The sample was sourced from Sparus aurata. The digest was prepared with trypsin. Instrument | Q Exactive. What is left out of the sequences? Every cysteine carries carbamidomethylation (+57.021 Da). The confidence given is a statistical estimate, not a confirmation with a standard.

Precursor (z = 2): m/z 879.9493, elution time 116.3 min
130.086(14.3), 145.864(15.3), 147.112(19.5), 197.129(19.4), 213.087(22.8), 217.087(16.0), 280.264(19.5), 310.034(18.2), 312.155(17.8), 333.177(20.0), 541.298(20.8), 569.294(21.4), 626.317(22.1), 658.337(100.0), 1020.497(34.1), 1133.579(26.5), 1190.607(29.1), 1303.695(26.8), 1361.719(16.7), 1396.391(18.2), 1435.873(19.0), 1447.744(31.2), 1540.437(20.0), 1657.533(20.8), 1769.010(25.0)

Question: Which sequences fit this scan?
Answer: DPVSGLGINFTPVEGEK
Match confidence: 0.99

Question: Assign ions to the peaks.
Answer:
130.086  y1-NH3
147.112  y1
197.129  internal-PV
213.087  b2
312.155  b3
333.177  y3
541.298  a6
569.294  b6
626.317  b7
658.337  y6
1020.497  y9
1133.579  y10
1190.607  y11
1303.695  y12
1447.744  y14